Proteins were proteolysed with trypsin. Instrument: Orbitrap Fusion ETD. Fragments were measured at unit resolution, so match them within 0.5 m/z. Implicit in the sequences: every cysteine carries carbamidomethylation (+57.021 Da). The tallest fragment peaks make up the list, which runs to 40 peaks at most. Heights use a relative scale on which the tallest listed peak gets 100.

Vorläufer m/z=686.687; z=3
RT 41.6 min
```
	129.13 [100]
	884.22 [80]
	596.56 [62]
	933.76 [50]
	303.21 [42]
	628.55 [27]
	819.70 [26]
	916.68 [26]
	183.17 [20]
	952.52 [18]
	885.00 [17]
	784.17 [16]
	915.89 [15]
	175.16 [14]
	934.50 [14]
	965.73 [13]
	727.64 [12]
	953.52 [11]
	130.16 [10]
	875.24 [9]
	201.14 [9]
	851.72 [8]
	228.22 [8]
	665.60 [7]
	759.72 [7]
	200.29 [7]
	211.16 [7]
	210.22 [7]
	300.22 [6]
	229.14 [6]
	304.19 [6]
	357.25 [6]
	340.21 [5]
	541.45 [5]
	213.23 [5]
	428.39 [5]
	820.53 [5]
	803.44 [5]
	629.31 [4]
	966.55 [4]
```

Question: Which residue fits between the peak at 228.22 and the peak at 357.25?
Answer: The step is 129.03; glutamate (E) has residue mass 129.04 and matches it.

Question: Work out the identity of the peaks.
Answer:
- y1, 175.16
- a2, 200.29
- b2-H2O, 210.22
- b2-NH3, 211.16
- b2, 228.22
- y2, 303.21
- b3-NH3, 340.21
- b3, 357.25
- b5, 541.45
- y9(2+), 628.55
- y11(2+), 759.72
- b7, 803.44
- y13(2+), 851.72
- y14(2+), 915.89
- b15-H2O(2+), 933.76
- y7-H2O, 934.50
- y7, 952.52
- y7 13C, 953.52
- y15(2+), 965.73

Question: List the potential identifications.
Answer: KVEAIFDM[+15.9949]RPYFIEQR (99%)

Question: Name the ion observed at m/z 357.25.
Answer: The ion b3 gives the peak at m/z 357.25; it corresponds to the first 3 residues (KVE), charge 1+.

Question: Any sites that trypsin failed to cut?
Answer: Missed after K1; count 1.

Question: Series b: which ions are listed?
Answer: b2, b3, b5 and b7.